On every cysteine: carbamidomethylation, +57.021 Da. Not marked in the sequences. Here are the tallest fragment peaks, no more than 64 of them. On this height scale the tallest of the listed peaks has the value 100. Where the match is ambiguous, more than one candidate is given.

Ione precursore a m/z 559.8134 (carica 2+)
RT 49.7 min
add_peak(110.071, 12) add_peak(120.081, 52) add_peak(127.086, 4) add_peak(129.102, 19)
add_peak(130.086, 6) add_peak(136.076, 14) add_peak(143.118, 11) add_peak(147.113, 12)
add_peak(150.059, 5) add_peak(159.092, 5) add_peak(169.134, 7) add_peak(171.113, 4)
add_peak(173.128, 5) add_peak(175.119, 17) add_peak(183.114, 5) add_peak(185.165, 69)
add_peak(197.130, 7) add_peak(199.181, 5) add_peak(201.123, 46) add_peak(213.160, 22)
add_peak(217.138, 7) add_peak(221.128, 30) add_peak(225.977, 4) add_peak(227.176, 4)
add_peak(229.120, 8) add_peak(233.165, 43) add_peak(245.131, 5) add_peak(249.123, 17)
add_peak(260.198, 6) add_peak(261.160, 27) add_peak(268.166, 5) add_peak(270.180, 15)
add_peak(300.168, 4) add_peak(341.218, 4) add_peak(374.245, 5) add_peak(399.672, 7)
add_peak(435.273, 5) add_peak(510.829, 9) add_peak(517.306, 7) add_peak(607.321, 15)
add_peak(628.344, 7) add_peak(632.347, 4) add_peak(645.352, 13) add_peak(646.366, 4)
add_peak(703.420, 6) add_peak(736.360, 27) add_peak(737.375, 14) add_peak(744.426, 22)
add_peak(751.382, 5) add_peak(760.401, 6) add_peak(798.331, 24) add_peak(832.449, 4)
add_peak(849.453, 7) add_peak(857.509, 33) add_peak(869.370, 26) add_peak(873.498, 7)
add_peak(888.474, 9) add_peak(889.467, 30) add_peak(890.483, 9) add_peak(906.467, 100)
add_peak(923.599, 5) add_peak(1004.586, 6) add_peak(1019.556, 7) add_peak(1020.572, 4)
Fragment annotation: 175.119 = y1, 435.273 = y3, 607.321 = y5, 736.360 = y6, 849.453 = y7, 906.467 = y8, 1019.556 = y9, 213.160 = b2, 270.180 = b3, 888.474 = y8-H2O, 185.165 = a2, 120.081 = imm. F
Suggested sequence: VIGLEGDFIR, almost certain
Modified residues: none
Formula: C51H83N13O15
Calculated monoisotopic mass: 1117.6132 Da
Error: -0.8 ppm
Share of listed intensity explained: 37%
Bonds covered: 7 of 9
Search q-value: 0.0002
Organism: Scophthalmus maximus

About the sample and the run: The sample was taken from Scophthalmus maximus. Recorded for this sample: material: liver lipid droplets; time: 48 hours post-injection; treatment: PBS injection (control). The proteins were cleaved with trypsin. Spectra from Q Exactive HF, fragmentation method HCD.